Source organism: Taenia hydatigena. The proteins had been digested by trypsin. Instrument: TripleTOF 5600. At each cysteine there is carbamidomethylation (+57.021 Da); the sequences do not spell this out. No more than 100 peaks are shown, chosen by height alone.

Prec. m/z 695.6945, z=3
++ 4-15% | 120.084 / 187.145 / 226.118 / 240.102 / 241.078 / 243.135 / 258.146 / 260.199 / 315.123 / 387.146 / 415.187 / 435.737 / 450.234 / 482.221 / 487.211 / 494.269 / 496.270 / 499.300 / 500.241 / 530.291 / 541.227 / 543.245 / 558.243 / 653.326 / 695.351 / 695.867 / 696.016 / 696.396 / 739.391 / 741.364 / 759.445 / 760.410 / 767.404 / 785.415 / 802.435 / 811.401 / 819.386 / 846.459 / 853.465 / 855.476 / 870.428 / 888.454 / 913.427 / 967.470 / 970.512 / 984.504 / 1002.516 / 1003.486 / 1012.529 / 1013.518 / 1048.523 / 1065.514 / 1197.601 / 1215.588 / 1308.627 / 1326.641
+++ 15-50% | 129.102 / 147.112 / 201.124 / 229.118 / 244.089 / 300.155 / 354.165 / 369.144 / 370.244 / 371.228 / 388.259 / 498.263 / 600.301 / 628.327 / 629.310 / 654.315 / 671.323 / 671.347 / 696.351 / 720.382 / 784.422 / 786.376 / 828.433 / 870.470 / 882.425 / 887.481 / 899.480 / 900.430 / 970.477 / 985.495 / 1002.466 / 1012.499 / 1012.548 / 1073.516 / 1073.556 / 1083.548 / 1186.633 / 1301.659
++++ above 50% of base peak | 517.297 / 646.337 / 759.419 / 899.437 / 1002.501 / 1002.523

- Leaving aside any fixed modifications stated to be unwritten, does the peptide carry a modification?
  No, nothing to report.

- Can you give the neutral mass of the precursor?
  2084.062 Da; that is (m/z − 1.00728) times 3.

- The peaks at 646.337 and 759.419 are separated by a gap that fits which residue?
  It works out to 113.082, which fits leucine or isoleucine (L/I) (residue mass 113.084).

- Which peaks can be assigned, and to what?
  [(147.11, "y1"), (260.20, "y2"), (388.26, "y3"), (517.30, "y4"), (646.34, "y5"), (759.42, "y6"), (887.48, "y7"), (1002.52, "y8"), (1073.56, "y9"), (1186.63, "y10"), (1301.66, "y11"), (229.12, "b2"), (600.30, "b5"), (671.35, "b6"), (784.42, "b7"), (899.44, "b8"), (450.23, "b8^2"), (1012.53, "b9"), (1083.55, "b10"), (1326.64, "b12"), (720.38, "b13^2"), (913.43, "b16^2"), (129.10, "y1-18"), (370.24, "y3-18"), (371.23, "y3-17"), (628.33, "y5-18"), (629.31, "y5-17"), (870.47, "y7-17"), (435.74, "y7-17^2"), (984.50, "y8-18"), (985.50, "y8-17"), (653.33, "b6-18"), (654.32, "b6-17"), (767.40, "b7-17"), (882.43, "b8-17"), (498.26, "b9-17^2"), (1308.63, "b12-18"), (201.12, "a2"), (243.14, "internal-LE"), (258.15, "internal-KE"), (300.16, "internal-AID"), (487.21, "internal-DKEN")]

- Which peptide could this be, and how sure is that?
  LDKENAIDLADQLEEQLK (almost certain, 99%)